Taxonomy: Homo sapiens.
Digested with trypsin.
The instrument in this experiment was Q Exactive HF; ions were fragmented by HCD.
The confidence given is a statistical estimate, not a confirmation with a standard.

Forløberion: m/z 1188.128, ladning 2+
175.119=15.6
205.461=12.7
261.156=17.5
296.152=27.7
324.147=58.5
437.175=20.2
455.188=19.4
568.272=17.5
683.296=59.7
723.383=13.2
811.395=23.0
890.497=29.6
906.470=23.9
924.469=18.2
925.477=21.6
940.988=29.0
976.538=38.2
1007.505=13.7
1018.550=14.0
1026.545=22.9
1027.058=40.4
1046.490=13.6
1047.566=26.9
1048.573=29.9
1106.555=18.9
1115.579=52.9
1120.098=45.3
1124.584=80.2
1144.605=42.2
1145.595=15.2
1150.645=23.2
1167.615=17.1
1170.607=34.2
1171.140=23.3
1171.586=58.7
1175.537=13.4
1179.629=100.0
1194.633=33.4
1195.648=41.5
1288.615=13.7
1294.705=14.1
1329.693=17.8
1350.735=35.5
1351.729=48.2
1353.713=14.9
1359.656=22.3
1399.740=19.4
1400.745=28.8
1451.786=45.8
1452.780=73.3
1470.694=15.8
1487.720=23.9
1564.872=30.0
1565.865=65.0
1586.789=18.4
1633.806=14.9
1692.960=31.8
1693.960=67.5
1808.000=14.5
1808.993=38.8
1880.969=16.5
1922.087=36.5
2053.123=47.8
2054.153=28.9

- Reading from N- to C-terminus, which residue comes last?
  K, lysine.

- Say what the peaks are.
  723.383 = y7; 976.538 = y9 +PR; 1047.566 = y10 +A; 1194.633 = y11 +F; 1350.735 = y13 +GV; 1451.786 = y14 +T; 1564.872 = y15 +L; 1692.960 = y16 +K; 1808.000 = y17 +D; 1026.545 = y19^2 +ML; 324.147 = b2 +HW; 455.188 = b3 +M; 568.272 = b4 +L; 683.296 = b5 +D; 811.395 = b6 +K; 924.469 = b7 +L; 1399.740 = b12; 437.175 = b3-H2O; 906.470 = b7-H2O; 1007.505 = b8-H2O; 1106.555 = b20-NH3^2; 296.152 = a2; 1179.629 = parent-NH3^2; 1048.573 = y10 isotope; 1351.729 = y13 isotope; 1400.745 = b12 isotope; 1452.780 = y14 isotope

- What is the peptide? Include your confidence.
  HWMLDKLTGVFAPRPSTGPHK [99%]

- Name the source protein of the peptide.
  Small ribosomal subunit protein eS4, X isoform (RPS4X, P62701), residues 17 to 37; number of other genes with the same peptide: 2.

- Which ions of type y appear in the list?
  y7, y9, y10, y11, y13, y14, y15, y16, y17 and y19.

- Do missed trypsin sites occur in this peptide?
  The enzyme failed to cut after K6, giving a count of 1.